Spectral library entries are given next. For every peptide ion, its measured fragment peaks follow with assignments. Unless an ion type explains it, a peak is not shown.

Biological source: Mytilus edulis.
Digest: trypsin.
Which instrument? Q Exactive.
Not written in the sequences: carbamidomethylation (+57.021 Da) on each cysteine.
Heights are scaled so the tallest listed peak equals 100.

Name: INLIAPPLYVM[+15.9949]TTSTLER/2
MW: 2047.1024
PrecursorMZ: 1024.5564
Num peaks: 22
175.119 4 y1
185.129 4 IA internal
200.139 9 a2
228.134 58 b2
323.208 4 b3-H2O
341.218 43 b3
412.256 21 NLIA internal
525.337 4 b5
706.364 4 y6
713.862 4 y12^2
730.393 27 y13-CH4SO^2
762.393 47 y13^2
807.417 9 y7
890.453 8 y8-CH4SO
954.463 4 y8
989.519 5 y9-CH4SO
1152.585 4 y10-CH4SO
1426.723 12 y12
1459.775 100 y13-CH4SO
1523.780 74 y13
1530.807 25 b14
1594.816 19 y14
How sure: 0.99

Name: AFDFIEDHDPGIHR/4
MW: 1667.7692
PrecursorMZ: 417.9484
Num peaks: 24
120.081 100 imm(F)
175.119 22 y1
191.117 24 a2
219.112 5 b2
235.107 47 FD-CO internal
253.092 20 DH internal
263.102 20 FD internal
290.172 8 y5^2
312.178 7 y2
364.125 7 EDH-H2O internal
368.120 9 DHD internal
382.135 4 EDH internal
416.213 8 y7^2
425.261 4 y3
473.726 4 y8^2
482.284 13 y4
497.160 11 EDHD internal
529.242 6 y9-H2O^2
538.249 7 y9^2
562.313 6 y5-NH3
579.335 95 y5
594.790 8 y10^2
694.362 13 y6
1075.493 4 y9
How sure: 0.99

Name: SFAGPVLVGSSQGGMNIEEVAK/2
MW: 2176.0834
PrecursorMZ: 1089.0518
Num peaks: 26
169.133 14 PV-CO internal
197.127 10 PV internal
207.112 6 a2
218.149 5 y2
235.106 4 b2
254.149 11 GPV internal
310.211 12 PVL internal
325.185 10 AGPV internal
367.232 4 GPVL internal
442.209 8 b5-H2O
531.290 5 a6
541.276 19 b6-H2O
559.288 5 b6
575.306 10 y5
654.366 4 b7-H2O
672.375 7 b7
753.423 4 b8-H2O
802.424 5 y7
990.492 4 y9
1047.515 17 y10
1262.599 11 y12
1349.644 18 y13
1389.618 9 y14-NH3
1406.658 100 y14
1505.729 49 y15
1618.809 25 y16
How sure: 0.99

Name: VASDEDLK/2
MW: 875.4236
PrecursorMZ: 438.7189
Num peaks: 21
72.081 100 imm(V)
84.045 3 imm(E-H2O)
84.081 11 imm(K-NH3)
86.097 24 imm(L/I)
102.055 5 imm(E)
129.102 21 y1-H2O
130.086 7 y1-NH3
143.117 32 a2
147.112 15 y1
171.112 15 b2
203.065 5 SD internal
245.075 6 DE internal
260.196 19 y2
332.109 3 SDE internal
360.103 4 DED internal
375.222 5 y3
447.135 10 SDED internal
504.264 6 y4
619.289 3 y5
706.324 19 y6
777.358 13 y7
How sure: 0.99

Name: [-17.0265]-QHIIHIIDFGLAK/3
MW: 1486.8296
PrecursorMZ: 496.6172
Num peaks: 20
110.071 59 imm(H)
120.080 100 imm(F)
129.102 81 y1-H2O
130.086 29 y1-NH3
147.112 14 y1
200.139 11 y2-H2O
201.123 42 y2-NH3
221.103 13 a2
249.097 38 b2
251.148 13 HI internal
362.182 40 b3
388.252 9 y4
433.204 8 IDFG internal
475.264 13 b4
477.256 10 b8^2
535.321 14 y5
584.325 14 a5
612.321 33 b5
650.344 29 y6
953.512 10 b8
How sure: 0.99